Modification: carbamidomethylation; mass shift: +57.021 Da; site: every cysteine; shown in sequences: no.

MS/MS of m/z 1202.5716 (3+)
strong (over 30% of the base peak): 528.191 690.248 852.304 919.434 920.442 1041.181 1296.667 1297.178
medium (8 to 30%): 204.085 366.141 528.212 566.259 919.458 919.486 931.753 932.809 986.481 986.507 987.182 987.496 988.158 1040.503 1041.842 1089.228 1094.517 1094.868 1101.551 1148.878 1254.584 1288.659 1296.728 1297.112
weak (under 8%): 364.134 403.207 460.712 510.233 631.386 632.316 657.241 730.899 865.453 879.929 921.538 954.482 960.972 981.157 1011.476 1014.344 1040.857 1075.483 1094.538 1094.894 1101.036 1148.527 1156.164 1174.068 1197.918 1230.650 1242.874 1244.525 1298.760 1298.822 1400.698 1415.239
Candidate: no confident match
Measured neutral mass: 3604.693 Da

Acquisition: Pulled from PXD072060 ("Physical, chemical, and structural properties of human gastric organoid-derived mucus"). Organisms in this study: Homo sapiens and Sus scrofa domesticus. The study tests whether human gastric organoids grown as monolayers at the air-liquid interface produce mucus (bioengineered gastric mucus) resembling native gastric mucus. Proteomics compares bioengineered mucus with native gastric mucus samples and a porcine gastric mucus/mucin sample. Conditions of this sample: material: bioengineered gastric mucus (organoid air-liquid interface monolayer); strain: gastric organoid. Enzyme: trypsin. Measurements were performed with Bruker Daltonics timsTOF series as the instrument.